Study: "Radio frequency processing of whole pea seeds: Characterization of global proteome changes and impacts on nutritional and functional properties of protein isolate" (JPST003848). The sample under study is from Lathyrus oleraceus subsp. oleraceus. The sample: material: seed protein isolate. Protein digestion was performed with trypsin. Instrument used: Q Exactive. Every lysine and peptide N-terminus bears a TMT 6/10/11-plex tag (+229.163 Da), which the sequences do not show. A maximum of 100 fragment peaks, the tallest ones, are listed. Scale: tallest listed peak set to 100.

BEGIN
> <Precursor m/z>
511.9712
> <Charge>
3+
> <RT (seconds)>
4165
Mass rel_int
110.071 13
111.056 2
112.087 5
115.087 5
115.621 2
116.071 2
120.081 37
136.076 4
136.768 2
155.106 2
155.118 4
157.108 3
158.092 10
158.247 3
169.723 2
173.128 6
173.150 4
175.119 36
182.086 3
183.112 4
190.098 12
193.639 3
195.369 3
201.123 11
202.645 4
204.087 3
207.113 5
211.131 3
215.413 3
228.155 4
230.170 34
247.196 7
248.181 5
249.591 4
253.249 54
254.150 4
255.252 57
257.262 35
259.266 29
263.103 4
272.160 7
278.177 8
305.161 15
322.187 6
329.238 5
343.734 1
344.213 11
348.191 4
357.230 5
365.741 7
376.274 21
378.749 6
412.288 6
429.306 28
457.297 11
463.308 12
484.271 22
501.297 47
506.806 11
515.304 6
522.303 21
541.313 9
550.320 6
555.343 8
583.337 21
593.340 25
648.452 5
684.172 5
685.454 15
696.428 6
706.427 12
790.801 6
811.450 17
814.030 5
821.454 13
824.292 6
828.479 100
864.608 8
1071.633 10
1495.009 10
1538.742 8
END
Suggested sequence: RDVLDIASIFR (almost certain, 99%)
Modified residues: only the fixed ones
Formula: C66[13C]4H117N18[15N]O19
Calculated monoisotopic mass: 1532.8878 Da
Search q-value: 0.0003
Source protein: ACT domain-containing protein (KIW84_071645, A0A9D4ZTD7)
Protein positions: 401-411
Taxon: Pisum sativum
Precursor neutral mass: 1532.892 Da
Order taken from the database: V3-L4
Assignments: b5 (828.48), b2 (501.30), immonium F (120.08), y1 (175.12), tag ion (230.17), y5 (593.34), b2-NH3 (484.27), y4 (522.30), b3-NH3 (583.34), b5-NH3 (811.45), y2-NH3 (305.16), y7 (821.45), y6 (706.43), b7^2+ (506.81), int SI (201.12), y1-NH3 (158.09), b8-H2O^2+ (541.31), int IAS (272.16), int SI-CO (173.13), y2 (322.19), b8^2+ (550.32), b4-NH3 (696.43), immonium R-NH3 (112.09), b4^2+ (357.23), int SIF (348.19), int SI-H2O (183.11), int IAS-H2O (254.15), y1-H2O (157.11), b1^2+ (193.64)